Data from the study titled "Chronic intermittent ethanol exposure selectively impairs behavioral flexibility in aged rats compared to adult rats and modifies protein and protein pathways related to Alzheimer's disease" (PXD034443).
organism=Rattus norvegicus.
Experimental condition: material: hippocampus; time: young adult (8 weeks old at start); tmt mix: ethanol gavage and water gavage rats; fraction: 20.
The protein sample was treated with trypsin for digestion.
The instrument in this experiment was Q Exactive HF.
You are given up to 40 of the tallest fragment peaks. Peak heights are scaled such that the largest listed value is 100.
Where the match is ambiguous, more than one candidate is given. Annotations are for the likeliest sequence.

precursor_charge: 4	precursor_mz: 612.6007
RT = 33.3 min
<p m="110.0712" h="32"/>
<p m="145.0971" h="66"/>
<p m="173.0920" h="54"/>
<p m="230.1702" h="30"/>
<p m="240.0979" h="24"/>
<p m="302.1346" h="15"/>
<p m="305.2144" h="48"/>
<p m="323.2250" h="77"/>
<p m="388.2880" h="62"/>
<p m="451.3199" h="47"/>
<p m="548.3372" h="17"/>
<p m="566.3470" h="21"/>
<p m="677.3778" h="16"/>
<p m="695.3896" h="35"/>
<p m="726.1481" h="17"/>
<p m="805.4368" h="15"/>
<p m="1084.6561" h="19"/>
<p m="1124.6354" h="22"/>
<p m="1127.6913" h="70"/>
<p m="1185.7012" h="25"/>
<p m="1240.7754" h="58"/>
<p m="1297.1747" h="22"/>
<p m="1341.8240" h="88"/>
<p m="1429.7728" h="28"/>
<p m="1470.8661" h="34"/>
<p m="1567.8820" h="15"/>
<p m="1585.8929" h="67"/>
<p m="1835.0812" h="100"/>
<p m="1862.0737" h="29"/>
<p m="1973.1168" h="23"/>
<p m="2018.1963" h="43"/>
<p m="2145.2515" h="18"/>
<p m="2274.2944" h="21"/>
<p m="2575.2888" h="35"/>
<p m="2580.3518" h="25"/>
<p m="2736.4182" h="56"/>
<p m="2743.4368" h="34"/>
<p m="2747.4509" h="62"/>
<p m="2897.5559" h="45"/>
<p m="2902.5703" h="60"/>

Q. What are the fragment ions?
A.
y1: 451.3199
y2: 566.3470
y3: 695.3896
y4: 1127.6913
y5: 1240.7754
y6: 1341.8240
y7: 1470.8661
y8: 1585.8929
y9: 2018.1963
b2: 173.0920
b3: 302.1346
y2-H2O: 548.3372
y3-H2O: 677.3778
y8-H2O: 1567.8820
a2: 145.0971
EQK[+304.2071]D internal: 805.4368
intact tag: 305.2144

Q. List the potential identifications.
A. TAEQK[+304.2071]DETLK[+304.2071]EDK[+304.2071]
ID confidence: firm, 99%

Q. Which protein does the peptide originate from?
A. Microtubule-associated protein 1A (Map1a, P34926), residues 1531 to 1543 (other genes whose proteins hold it: 1).

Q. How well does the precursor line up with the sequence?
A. From the calculated m/z, 612.6007, an error of 0.0 ppm follows.

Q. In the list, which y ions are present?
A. y1, y2, y3, y4, y5, y6, y7, y8 and y9.